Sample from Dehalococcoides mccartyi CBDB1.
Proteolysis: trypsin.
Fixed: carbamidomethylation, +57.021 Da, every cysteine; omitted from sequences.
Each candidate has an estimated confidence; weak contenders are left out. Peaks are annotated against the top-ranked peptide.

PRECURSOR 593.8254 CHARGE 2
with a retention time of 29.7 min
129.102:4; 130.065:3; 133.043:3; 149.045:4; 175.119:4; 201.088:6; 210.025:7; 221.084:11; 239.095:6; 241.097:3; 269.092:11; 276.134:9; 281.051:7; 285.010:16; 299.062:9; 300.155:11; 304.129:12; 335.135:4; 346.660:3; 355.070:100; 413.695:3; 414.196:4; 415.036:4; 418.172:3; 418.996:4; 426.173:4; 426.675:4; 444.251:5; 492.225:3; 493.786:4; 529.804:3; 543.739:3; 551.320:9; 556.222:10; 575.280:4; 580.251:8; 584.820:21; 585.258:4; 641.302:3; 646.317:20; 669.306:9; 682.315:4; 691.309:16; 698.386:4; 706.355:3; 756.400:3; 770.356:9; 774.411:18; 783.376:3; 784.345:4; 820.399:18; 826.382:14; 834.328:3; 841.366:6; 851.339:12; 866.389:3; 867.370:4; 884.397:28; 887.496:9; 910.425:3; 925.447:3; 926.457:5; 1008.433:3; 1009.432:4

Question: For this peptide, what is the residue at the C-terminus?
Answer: That is arginine (R).

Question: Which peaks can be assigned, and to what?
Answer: y1 175.12 | b2 201.09 | b3 300.16 | y8++ 444.25 | y9++ 493.79 | y5 575.28 | precursor-H2O++ 584.82 | y6 646.32 | y7-H2O 756.40 | y7 774.41 | y8 887.50

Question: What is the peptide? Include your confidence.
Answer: EAVLKAEEAAR
ID confidence: 99%
Next best: nothing close

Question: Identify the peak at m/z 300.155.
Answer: The identity of the m/z 300.155 peak is b3: the first 3 residues (EAV), charge 1+.